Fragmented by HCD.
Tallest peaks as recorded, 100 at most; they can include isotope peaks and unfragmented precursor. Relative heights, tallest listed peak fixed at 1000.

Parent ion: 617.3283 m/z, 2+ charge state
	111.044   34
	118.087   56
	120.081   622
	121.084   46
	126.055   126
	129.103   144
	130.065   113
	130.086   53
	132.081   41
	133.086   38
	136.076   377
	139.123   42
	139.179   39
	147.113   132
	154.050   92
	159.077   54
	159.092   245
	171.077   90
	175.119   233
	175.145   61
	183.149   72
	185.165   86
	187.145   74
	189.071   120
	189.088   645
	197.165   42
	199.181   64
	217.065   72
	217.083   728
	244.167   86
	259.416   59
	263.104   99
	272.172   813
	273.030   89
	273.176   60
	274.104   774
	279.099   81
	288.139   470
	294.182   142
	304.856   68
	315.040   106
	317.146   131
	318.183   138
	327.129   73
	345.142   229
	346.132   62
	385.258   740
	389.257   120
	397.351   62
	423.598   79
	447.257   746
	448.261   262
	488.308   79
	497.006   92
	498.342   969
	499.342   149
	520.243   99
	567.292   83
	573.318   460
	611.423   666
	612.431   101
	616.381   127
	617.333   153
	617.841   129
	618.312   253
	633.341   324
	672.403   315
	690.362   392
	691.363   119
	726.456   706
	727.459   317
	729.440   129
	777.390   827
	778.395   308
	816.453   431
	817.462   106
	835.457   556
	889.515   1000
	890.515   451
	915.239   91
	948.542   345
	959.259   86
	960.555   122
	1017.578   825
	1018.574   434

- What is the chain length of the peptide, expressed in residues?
  Residue count: 11.

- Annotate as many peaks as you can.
  175.119 y1; 272.172 y2; 385.258 y3; 498.342 y4; 611.423 y5; 726.456 y6; 889.515 y7; 960.555 y8; 1017.578 y9; 217.083 b2; 274.104 b3; 345.142 b4; 327.129 b4-H2O; 189.088 a2; 317.146 a4; 617.333 precursor^2; 279.099 internal-YD; 136.076 Imm-Y; 273.176 y2 M+1; 499.342 y4 M+1; 612.431 y5 M+1; 617.841 precursor^2 M+1; 727.459 y6 M+1; 890.515 y7 M+1; 1018.574 y9 M+1

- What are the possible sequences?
  SEGAYDIILPR
Conf.: near certain, 99%

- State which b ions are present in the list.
  b2, b3 and b4.

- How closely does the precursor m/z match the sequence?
  The expected m/z is 617.3273, making the error +1.6 ppm.

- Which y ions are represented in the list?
  y1, y2, y3, y4, y5, y6, y7, y8 and y9.

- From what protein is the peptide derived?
  G-protein coupled receptor family C group 5 member C (GPRC5C, Q9NQ84), residues 383 to 393.